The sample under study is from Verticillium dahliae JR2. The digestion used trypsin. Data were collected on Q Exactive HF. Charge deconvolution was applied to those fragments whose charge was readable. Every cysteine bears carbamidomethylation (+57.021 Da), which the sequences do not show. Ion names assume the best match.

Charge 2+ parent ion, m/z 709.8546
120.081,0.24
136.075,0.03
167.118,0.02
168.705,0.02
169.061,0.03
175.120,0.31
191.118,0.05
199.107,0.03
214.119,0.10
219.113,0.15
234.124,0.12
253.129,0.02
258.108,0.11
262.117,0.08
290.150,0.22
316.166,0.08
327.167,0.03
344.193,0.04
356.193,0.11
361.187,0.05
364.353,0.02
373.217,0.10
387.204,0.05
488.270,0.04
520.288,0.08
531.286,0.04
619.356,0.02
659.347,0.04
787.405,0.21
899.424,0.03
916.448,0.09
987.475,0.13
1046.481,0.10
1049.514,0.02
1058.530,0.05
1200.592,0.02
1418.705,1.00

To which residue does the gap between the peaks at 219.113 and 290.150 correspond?
The interval measures 71.037 and matches alanine (A), residue mass 71.037.

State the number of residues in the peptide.
16 residues long.

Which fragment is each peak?
175.120 y(1) +R, 531.286 y(5), 659.347 y(7) +GA, 787.405 y(9) +GA, 916.448 y(10) +E, 987.475 y(11) +A, 1058.530 y(12) +A, 1200.592 y(14) +AA, 219.113 b(2) +FA, 290.150 b(3) +A, 361.187 b(4) +A, 899.424 y(10)-NH3, 191.118 a(2), 1418.705 p, 214.119 AAA internal, 258.108 AEG internal, 120.081 immonium F

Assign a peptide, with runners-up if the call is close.
FAAAAAEGAGAAGLDR (0.99)

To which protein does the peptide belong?
Fumarate reductase (BJF96_g720, A0A2J8E302), residues 145 to 160.